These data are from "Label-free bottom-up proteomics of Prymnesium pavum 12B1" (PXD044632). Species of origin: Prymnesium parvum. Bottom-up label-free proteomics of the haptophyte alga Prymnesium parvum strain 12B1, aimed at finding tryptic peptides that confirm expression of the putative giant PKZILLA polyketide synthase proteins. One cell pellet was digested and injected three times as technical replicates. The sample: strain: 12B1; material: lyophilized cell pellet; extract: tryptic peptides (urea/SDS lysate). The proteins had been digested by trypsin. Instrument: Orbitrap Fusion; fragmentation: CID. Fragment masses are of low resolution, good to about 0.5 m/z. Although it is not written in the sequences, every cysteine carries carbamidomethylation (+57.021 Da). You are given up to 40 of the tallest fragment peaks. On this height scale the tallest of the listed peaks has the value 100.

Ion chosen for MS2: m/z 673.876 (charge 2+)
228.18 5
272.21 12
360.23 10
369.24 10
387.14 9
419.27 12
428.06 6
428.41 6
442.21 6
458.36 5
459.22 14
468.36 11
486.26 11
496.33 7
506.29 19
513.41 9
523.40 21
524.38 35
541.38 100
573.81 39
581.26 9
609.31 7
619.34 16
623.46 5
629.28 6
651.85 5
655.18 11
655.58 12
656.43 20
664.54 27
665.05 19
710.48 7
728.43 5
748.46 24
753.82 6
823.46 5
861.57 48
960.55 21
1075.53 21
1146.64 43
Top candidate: TVADVIEISSGKK
Assignment confidence: secure, 99%
Close rivals: none close
Modified residues: none | Formula: C58H103N15O21 | Calculated mass: 1345.7453 Da | Observed mass: 1345.737 Da | Order not fixed by the main ion series: S10-K13
Peak assignments: {"y4": 419.27, "y5": 506.29, "y6": 619.34, "y7": 748.46, "y8": 861.57, "y9": 960.55, "y10": 1075.53, "y11": 1146.64, "y11^2": 573.81, "y12^2": 623.46, "b3": 272.21, "b4": 387.14, "b5": 486.26, "b7": 728.43, "b4-18": 369.24, "b5-18": 468.36, "b6-18": 581.26, "b7-18": 710.48, "b8-18": 823.46, "a5": 458.36, "precursor-18^2": 665.05}